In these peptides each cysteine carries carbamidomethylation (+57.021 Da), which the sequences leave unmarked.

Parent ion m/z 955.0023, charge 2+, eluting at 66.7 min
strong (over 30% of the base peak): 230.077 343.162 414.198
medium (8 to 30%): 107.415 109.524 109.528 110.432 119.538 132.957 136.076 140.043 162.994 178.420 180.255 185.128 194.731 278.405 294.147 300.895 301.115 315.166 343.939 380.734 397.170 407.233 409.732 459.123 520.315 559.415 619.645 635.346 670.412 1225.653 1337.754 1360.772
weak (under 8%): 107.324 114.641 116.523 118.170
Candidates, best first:
#1 NDLAASLEFTIVDILM[Oxidation]K	firm
Precursor mass error: -0.7 ppm | Explained intensity: 58% | Bonds covered: 8 of 16 | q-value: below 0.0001 | Precursor neutral mass: 1907.990 Da | Order not shown by the fragments: N1-D2, A5-S6, L7-V12, M16-K17
Ion assignments: int. LA at 185.13, b2 at 230.08, y2 at 294.15, a3 at 315.17, b3 at 343.16, b4-NH3 at 397.17, y3 at 407.23, b4 at 414.20, y4 at 520.32, y5 at 635.35, y6-CH4SO at 670.41, y11 at 1337.75, y12-CH4SO at 1360.77

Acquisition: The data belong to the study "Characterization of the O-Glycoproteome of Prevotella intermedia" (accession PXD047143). The sample derives from Prevotella intermedia ATCC 25611 = DSM 20706. Peptides were produced with trypsin as the protease. Instrument used: Orbitrap Fusion Lumos.